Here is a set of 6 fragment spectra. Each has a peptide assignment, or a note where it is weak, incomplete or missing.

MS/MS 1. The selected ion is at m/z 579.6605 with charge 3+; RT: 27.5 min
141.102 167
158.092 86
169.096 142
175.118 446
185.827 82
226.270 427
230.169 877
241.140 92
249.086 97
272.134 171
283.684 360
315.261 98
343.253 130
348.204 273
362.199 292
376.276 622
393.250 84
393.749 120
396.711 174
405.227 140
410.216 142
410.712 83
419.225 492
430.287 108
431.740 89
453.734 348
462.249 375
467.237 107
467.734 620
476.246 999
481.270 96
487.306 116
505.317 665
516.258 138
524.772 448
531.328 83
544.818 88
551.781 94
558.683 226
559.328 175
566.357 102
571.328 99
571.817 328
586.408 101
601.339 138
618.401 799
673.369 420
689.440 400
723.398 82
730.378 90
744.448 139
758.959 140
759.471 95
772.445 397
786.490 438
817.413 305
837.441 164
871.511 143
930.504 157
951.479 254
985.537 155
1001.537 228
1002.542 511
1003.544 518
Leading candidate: [TMT6plex]-GH[Carbamidomethyl]LENNPALEK[TMT6plex], probability 0.75; alternatively none of these, probability 0.25
Assignments:
476.246 b6 2+
230.169 cleaved tag
618.401 y3
505.317 y2
376.276 y1
467.734 b6-NH3 2+
419.225 b5 2+
524.772 b7 2+
786.490 y5
689.440 y4
362.199 b4 2+
951.479 b6
141.102 int(PA-CO)
837.441 b5
410.216 b5-H2O 2+
169.096 int(PA)
516.258 b7-NH3 2+
393.749 y5 2+
487.306 y2-H2O
467.237 b6-H2O 2+
566.357 a3
481.270 b2
551.781 b8-NH3 2+
241.140 b2 2+
410.712 b5-NH3 2+
723.398 b4

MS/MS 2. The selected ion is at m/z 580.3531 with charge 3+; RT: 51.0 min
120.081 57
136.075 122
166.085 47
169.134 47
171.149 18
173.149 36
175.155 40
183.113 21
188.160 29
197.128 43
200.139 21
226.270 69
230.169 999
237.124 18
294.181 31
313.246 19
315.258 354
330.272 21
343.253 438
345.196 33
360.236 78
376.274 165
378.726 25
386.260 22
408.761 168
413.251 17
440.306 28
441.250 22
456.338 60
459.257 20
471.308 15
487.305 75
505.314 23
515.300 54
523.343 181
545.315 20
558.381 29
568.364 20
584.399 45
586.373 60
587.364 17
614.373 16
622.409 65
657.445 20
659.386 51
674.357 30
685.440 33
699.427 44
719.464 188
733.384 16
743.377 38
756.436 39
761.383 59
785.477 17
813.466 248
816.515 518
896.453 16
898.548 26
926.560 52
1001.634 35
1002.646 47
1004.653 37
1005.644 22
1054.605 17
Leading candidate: [TMT6plex]-ILQDGGLQVVE[Dehydrated]K[TMT6plex], probability 0.80; alternatively none of these, probability 0.20
Assignments:
230.169 cleaved tag
343.253 b1
315.258 a1
813.466 b6
376.274 y1
487.305 y2
456.338 b2
586.373 y3
926.560 b7
584.399 b3
699.427 b4
756.436 b5
685.440 y4
898.548 a7
568.364 y3-H2O
1054.605 b8

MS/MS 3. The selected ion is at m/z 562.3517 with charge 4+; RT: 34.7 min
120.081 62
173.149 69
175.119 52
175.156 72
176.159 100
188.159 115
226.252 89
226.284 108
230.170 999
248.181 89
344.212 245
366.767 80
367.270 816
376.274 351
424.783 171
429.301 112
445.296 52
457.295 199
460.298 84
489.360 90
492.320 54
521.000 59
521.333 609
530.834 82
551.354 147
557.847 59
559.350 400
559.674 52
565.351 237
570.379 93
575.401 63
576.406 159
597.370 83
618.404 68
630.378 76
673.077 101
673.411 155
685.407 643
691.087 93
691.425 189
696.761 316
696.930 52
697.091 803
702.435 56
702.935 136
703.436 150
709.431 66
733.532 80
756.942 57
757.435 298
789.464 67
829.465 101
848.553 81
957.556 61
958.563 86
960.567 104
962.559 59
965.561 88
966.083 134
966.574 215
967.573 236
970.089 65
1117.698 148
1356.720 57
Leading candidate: [TMT6plex]-NILDSK[TMT6plex]PTAN[Deamidated]K[TMT6plex]K[TMT6plex], probability 0.99
Modifications: a TMT 6/10/11-plex tag on the N-terminus, a TMT 6/10/11-plex tag on K6, deamidation on N10, a TMT 6/10/11-plex tag on K11 and a TMT 6/10/11-plex tag on K12
Assignments:
230.170 cleaved tag
367.270 y2 2+
685.407 b4
521.333 y8 3+
559.350 y6 2+
376.274 y1
757.435 b10 2+
344.212 b1
565.351 b6 2+
457.295 b2
424.783 y3 2+
673.411 int(LDSK[TMT6plex])
1117.698 y6
429.301 a2
570.379 b3
460.298 y4 2+
597.370 y10 3+
848.553 y3
733.532 y2
557.847 precursor-H2O 4+
492.320 y7 3+
445.296 int(SK[TMT6plex])
559.674 y9 3+

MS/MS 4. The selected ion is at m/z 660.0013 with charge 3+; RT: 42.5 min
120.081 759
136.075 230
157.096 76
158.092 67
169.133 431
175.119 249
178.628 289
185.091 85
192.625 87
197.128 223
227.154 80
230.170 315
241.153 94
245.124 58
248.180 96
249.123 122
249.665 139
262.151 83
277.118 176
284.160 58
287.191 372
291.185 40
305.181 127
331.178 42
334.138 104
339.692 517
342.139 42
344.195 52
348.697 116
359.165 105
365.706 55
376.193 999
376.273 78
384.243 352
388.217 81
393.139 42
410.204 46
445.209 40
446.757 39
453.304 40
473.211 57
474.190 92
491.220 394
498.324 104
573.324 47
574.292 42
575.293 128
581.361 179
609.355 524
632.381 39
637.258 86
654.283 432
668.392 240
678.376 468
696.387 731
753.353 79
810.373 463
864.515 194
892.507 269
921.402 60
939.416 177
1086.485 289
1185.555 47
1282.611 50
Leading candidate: [TMT6plex]-GPPQSPVFEGVYN[Deamidated]NSR, probability 0.99
Modifications: a TMT 6/10/11-plex tag on the N-terminus and deamidation on N13
Assignments:
376.193 y3
120.081 immonium F
696.387 b5
609.355 b4
678.376 b5-H2O
810.373 y7
654.283 y5
169.133 int(PV-CO)
491.220 y4
287.191 b1
384.243 b2
230.170 cleaved tag
1086.485 y9
892.507 b7
175.119 y1
668.392 a5
136.075 immonium Y
197.128 int(PV)
864.515 a7
581.361 a4
939.416 y8
277.118 int(FE)
249.123 int(FE-CO)
359.165 y3-NH3
334.138 int(FEG)
474.190 y4-NH3
637.258 y5-NH3
185.091 int(SP)
262.151 y2
753.353 y6
157.096 int(GV)
158.092 y1-NH3
921.402 y8-H2O
284.160 int(SPV)
245.124 y2-NH3
473.211 y4-H2O
344.195 int(PVF)
1282.611 y11
1185.555 y10
410.204 int(PPQS)
393.139 int(YN[Deamidated]N)
453.304 a3

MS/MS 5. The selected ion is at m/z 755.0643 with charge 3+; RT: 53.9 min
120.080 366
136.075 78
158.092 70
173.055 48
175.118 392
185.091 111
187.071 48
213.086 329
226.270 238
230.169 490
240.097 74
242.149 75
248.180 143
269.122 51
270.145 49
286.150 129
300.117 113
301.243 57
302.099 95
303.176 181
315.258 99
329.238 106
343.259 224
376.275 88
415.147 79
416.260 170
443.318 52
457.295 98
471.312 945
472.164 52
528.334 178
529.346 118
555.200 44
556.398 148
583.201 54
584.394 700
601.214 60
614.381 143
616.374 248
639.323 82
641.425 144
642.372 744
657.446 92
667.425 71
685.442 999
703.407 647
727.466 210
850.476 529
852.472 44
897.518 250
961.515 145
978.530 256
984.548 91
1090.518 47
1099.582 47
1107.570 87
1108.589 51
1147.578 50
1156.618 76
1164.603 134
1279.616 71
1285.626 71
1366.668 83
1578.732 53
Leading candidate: [TMT6plex]-LQITPDSN[Deamidated]GEQFSSLIQR, probability 0.99
Modifications: a TMT 6/10/11-plex tag on the N-terminus and deamidation on N8
Assignments:
685.442 b4
471.312 b2
584.394 b3
703.407 y6
850.476 y7
230.169 cleaved tag
175.118 y1
120.080 immonium F
213.086 int(PD)
978.530 y8
897.518 b6
616.374 y5
343.259 b1
303.176 y2
416.260 y3
556.398 a3
961.515 y8-NH3
1164.603 y10
286.150 y2-NH3
529.346 y4
300.117 int(PDS)
185.091 int(PD-CO)
315.258 a1
302.099 int(N[Deamidated]GE)
657.446 a4
984.548 b7
1107.570 y9
1366.668 y12
415.147 int(PDSN[Deamidated])
1156.618 b9
242.149 int(QI)
667.425 b4-H2O
1279.616 y11
1285.626 b10
158.092 y1-NH3
1578.732 y14
472.164 int(PDSN[Deamidated]G)
443.318 a2
1147.578 y10-NH3
173.055 int(N[Deamidated]G)
187.071 int(GE)
1099.582 b8

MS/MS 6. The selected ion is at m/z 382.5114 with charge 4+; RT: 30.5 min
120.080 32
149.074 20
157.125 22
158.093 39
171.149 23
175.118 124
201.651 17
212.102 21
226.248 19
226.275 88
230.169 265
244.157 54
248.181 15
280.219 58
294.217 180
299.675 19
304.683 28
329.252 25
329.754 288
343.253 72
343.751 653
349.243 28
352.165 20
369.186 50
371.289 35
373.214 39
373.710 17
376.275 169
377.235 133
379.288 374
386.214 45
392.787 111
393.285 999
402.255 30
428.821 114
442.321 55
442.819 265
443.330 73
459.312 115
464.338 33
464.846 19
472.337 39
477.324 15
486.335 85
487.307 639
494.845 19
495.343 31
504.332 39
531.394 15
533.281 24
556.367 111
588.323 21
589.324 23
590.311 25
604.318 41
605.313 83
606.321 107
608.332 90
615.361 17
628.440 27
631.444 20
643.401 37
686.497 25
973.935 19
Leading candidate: [TMT6plex]-K[TMT6plex]VVVSPT[Dehydrated]K[TMT6plex], probability 0.75; alternatively [TMT6plex]-K[TMT6plex]VVVS[Dehydrated]PTK[TMT6plex], probability 0.05; alternatively none of these, probability 0.20
Positional isomers that this scan does not fully resolve.
Assignments, assuming the first:
393.285 b3 2+
343.751 b2 2+
230.169 cleaved tag
442.819 b4 2+
294.217 b1 2+
376.275 y1
459.312 y2
556.367 y3
486.335 b5 2+
643.401 y4
686.497 b2

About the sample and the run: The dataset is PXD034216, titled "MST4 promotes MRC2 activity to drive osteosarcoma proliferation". Source species: Homo sapiens. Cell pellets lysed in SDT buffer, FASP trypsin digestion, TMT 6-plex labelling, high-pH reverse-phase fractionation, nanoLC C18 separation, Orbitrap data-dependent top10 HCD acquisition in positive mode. Sample conditions: strain: SaOS-2; material: osteosarcoma cells; tmt mix: MST4 overexpression and empty vector control, three replicates each. Protein cleavage by trypsin. Instrument: Orbitrap Fusion (fragmentation by HCD).